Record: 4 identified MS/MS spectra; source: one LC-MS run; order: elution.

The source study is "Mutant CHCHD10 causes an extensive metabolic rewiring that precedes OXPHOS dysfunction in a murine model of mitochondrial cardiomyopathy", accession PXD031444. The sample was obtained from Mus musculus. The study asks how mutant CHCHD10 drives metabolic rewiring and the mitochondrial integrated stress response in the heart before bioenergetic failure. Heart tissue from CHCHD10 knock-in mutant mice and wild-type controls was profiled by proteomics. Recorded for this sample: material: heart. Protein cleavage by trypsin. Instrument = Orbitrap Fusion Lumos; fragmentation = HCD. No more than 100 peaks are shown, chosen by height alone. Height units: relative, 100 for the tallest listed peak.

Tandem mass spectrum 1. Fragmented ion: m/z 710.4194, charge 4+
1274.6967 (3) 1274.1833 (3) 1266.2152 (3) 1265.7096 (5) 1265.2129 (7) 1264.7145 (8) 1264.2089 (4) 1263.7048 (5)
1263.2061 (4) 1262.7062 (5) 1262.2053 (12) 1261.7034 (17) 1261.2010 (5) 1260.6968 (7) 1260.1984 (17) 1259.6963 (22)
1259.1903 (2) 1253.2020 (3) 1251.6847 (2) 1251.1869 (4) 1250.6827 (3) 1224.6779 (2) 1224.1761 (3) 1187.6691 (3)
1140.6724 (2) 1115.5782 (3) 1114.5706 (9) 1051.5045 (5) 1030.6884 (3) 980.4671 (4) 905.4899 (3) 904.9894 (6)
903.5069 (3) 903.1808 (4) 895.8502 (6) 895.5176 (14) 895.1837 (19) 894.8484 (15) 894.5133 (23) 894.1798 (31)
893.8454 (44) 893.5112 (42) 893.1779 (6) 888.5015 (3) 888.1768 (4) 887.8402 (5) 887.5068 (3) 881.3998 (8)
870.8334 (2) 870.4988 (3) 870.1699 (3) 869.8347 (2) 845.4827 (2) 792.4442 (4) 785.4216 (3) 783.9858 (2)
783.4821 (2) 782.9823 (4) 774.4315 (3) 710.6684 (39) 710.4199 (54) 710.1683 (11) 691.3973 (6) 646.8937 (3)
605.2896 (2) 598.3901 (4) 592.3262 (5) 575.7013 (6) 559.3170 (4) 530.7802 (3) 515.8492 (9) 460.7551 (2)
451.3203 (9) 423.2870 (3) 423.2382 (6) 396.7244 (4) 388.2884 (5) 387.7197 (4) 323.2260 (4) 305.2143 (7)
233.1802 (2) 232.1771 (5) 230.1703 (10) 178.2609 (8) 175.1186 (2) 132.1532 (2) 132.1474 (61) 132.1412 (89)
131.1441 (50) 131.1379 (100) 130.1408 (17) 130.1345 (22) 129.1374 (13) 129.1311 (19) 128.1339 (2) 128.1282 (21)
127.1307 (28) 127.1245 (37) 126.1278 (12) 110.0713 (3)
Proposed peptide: [+304.2071]-TH[+15.9949]PETLDK[+304.2071]FDK[+304.2071]FK[+304.2071]
Confidence: very likely
Precursor error: +1.8 ppm | Matched intensity: 56% | Neutral mass: 2837.648 Da
Matched peaks: 451.3203 is y1 | 598.3901 is y2 | 1030.6884 is y3 | 515.8492 is y3^2 | 646.8937 is y5^2 | 575.7013 is y6^3 | 1140.6724 is y11^2 | 559.3170 is b2 | 1114.5706 is b7 | 904.9894 is b10^2 | 710.4199 is precursor^4 | 110.0713 is imm. H | 305.2143 is whole tag | 126.1278 is reporter | 127.1245 is reporter | 127.1307 is reporter | 128.1282 is reporter | 128.1339 is reporter | 129.1311 is reporter | 129.1374 is reporter | 130.1345 is reporter | 130.1408 is reporter | 131.1379 is reporter | 131.1441 is reporter | 132.1412 is reporter | 132.1474 is reporter | 132.1532 is reporter | 710.6684 is precursor^4 isotope | 905.4899 is b10^2 isotope | 1115.5782 is b7 isotope

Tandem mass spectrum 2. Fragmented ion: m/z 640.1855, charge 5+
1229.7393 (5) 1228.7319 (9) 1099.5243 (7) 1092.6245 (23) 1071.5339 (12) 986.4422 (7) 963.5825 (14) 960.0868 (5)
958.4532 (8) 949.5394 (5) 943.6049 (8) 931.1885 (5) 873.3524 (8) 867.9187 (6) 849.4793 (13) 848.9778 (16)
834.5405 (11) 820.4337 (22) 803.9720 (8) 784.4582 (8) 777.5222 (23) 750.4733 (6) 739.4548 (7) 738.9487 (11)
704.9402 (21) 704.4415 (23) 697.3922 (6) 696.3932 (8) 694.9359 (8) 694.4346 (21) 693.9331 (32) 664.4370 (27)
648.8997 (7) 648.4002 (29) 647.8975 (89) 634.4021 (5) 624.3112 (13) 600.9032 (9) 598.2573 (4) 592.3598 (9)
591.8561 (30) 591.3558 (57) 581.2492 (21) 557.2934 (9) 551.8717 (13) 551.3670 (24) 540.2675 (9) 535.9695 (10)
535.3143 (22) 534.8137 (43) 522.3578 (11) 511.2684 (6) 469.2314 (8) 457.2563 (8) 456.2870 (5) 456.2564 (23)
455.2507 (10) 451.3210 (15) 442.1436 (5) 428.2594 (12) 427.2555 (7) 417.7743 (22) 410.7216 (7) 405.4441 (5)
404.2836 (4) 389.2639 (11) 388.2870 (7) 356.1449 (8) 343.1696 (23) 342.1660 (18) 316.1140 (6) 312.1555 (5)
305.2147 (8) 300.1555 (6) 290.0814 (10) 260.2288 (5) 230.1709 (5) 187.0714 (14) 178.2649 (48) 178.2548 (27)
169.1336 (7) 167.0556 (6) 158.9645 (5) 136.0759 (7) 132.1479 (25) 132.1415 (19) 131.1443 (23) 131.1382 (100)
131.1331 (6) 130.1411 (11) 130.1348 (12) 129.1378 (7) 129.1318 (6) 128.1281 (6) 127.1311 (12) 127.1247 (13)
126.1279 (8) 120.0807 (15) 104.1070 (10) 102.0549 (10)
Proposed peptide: [+304.2071]-TK[+304.2071]DDIIIC[+57.0215]EIGEVFK[+304.2071]AK[+304.2071] via the M+1 peak
Confidence: near certain
Matched intensity: 55% | Neutral mass: 3195.891 Da (M+1 peak)
Matched peaks: 451.3210 is y1 | 522.3578 is y2 | 551.3670 is y4^2 | 600.9032 is y5^2 | 693.9331 is y7^2 | 750.4733 is y8^2 | 534.8137 is b4^2 | 591.3558 is b5^2 | 647.8975 is b6^2 | 704.4415 is b7^2 | 784.4582 is b8^2 | 848.9778 is b9^2 | 300.1555 is internal EIG | 102.0549 is imm. E | 120.0807 is imm. F | 305.2147 is whole tag | 126.1279 is reporter | 127.1247 is reporter | 127.1311 is reporter | 128.1281 is reporter | 129.1318 is reporter | 129.1378 is reporter | 130.1348 is reporter | 130.1411 is reporter | 131.1331 is reporter | 131.1382 is reporter | 131.1443 is reporter | 132.1415 is reporter | 132.1479 is reporter | 535.3143 is b4^2 isotope | 551.8717 is y4^2 isotope | 591.8561 is b5^2 isotope | 592.3598 is b5^2 2nd isotope | 648.4002 is b6^2 isotope | 648.8997 is b6^2 2nd isotope | 694.4346 is y7^2 isotope | 694.9359 is y7^2 2nd isotope | 704.9402 is b7^2 isotope | 849.4793 is b9^2 isotope

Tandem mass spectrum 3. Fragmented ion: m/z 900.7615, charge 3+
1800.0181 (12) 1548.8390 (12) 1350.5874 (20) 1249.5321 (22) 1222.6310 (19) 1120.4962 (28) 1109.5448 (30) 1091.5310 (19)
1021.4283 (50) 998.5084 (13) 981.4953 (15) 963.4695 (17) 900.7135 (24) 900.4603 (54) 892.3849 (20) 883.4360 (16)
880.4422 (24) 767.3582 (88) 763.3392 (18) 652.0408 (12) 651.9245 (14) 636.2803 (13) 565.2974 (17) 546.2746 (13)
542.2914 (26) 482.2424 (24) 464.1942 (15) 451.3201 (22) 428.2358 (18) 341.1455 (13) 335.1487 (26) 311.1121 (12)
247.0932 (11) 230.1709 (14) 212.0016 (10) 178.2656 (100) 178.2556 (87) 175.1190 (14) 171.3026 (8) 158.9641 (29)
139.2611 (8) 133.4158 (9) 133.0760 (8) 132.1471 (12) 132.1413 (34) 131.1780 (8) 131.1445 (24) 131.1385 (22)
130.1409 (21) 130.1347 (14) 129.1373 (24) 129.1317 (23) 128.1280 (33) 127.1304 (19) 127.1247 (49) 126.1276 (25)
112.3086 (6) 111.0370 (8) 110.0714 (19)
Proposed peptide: [+304.2071]-MESDLTQLQTEVEEAVQ[+0.9840]EC[+57.0215]R
Confidence: very likely
Precursor error: +1.3 ppm | Matched intensity: 54% | Neutral mass: 2699.263 Da
Matched peaks: 175.1190 is y1 | 335.1487 is y2 | 464.1942 is y3 | 763.3392 is y6 | 892.3849 is y7 | 1021.4283 is y8 | 1120.4962 is y9 | 1249.5321 is y10 | 1350.5874 is y11 | 565.2974 is b2 | 767.3582 is b4 | 880.4422 is b5 | 981.4953 is b6 | 1109.5448 is b7 | 1222.6310 is b8 | 963.4695 is b6-18 | 1091.5310 is b7-18 | 126.1276 is reporter | 127.1247 is reporter | 127.1304 is reporter | 128.1280 is reporter | 129.1317 is reporter | 129.1373 is reporter | 130.1347 is reporter | 130.1409 is reporter | 131.1385 is reporter | 131.1445 is reporter | 132.1413 is reporter | 132.1471 is reporter

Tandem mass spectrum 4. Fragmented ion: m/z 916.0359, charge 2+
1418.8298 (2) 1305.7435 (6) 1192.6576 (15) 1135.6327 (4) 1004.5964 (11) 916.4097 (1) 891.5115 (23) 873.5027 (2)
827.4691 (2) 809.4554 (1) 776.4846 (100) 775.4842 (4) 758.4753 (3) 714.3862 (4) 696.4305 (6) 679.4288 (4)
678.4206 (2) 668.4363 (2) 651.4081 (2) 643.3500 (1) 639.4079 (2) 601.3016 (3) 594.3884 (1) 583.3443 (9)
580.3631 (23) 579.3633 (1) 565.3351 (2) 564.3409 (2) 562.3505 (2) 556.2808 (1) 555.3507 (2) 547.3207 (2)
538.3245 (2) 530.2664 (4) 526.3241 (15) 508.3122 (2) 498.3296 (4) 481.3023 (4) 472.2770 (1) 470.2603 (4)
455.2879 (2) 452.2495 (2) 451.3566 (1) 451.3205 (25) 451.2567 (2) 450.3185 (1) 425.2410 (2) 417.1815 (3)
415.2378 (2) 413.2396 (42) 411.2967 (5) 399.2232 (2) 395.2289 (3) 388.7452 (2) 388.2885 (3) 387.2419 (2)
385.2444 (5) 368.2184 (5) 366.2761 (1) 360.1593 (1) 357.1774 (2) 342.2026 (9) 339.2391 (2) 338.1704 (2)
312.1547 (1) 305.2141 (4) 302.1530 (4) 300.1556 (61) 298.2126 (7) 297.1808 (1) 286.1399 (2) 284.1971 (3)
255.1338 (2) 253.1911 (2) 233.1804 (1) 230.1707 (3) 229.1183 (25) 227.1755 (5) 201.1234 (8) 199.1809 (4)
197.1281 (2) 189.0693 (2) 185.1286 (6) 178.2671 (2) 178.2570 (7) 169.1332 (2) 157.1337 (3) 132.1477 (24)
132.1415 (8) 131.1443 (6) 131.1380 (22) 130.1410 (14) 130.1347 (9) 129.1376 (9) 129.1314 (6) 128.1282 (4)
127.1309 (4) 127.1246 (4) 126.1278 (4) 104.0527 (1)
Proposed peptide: DLAILLGMLDPVEK[+304.2071]
Confidence: near certain
Precursor error: +4.1 ppm | Matched intensity: 84% | Neutral mass: 1830.057 Da
Matched peaks: 451.3205 is y1 | 580.3631 is y2 | 679.4288 is y3 | 776.4846 is y4 | 891.5115 is y5 | 1004.5964 is y6 | 1135.6327 is y7 | 1192.6576 is y8 | 1305.7435 is y9 | 1418.8298 is y10 | 229.1183 is b2 | 300.1556 is b3 | 413.2396 is b4 | 526.3241 is b5 | 639.4079 is b6 | 696.4305 is b7 | 827.4691 is b8 | 562.3505 is y2-18 | 758.4753 is y4-18 | 873.5027 is y5-18 | 395.2289 is b4-18 | 508.3122 is b5-18 | 678.4206 is b7-18 | 809.4554 is b8-18 | 201.1234 is a2 | 385.2444 is a4 | 498.3296 is a5 | 668.4363 is a7 | 157.1337 is internal LA-28 | 169.1332 is internal PV-28 | 185.1286 is internal LA | 189.0693 is internal GM | 197.1281 is internal PV | 199.1809 is internal IL-28 | 227.1755 is internal IL | 284.1971 is internal LLG | 298.2126 is internal LAI | 302.1530 is internal LGM | 312.1547 is internal DPV | 360.1593 is internal MLD | 411.2967 is internal LAIL | 415.2378 is internal LLGM | 417.1815 is internal GMLD | 425.2410 is internal LDPV | 104.0527 is imm. M | 305.2141 is whole tag | 126.1278 is reporter | 127.1246 is reporter | 127.1309 is reporter | 128.1282 is reporter | 129.1314 is reporter | 129.1376 is reporter | 130.1347 is reporter | 130.1410 is reporter | 131.1380 is reporter | 131.1443 is reporter | 132.1415 is reporter | 132.1477 is reporter